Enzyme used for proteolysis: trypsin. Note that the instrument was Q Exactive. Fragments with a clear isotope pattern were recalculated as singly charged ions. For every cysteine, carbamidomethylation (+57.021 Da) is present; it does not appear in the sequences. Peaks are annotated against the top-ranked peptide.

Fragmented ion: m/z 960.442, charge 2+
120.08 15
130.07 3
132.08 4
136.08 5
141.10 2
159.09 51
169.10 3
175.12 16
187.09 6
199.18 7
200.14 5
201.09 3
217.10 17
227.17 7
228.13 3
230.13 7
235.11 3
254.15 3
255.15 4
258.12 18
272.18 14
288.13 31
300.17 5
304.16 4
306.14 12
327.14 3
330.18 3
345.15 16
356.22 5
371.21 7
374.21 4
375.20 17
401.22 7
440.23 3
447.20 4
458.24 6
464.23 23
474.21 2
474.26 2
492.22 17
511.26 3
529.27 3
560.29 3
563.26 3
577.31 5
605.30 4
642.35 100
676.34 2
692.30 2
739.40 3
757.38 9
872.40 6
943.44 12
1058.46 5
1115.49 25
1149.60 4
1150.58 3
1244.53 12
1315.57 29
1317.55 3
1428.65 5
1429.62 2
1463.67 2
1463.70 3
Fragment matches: immonium F (120.08) | int. PA-CO (141.10) | immonium W (159.09) | int. PA (169.10) | y1 (175.12) | int. AE (201.09) | b2-H2O (217.10) | int. AW-CO (230.13) | b2 (235.11) | int. AW (258.12) | int. WI-CO (272.18) | b3-H2O (288.13) | int. WI (300.17) | y2 (304.16) | b3 (306.14) | int. SAW-H2O (327.14) | int. SAW (345.15) | int. AWI (371.21) | y3 (375.20) | int. SAWI (458.24) | a4 (464.23) | b4-H2O (474.21) | y4 (474.26) | b4 (492.22) | a5 (577.31) | b5 (605.30) | y6 (642.35) | b6 (676.34) | y7 (757.38) | y8 (872.40) | y9 (943.44) | y10 (1058.46) | y11 (1115.49) | y12 (1244.53) | y13 (1315.57) | y14 (1428.65)
Best hit: FSAWIAEGDADDPAVAER - 99%
Mods: none; Explained intensity: 83%; Bonds covered: 15 of 17; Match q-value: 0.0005; Observed mass: 1918.869 Da; Stretches of unproven order: F1-S2, P13-A14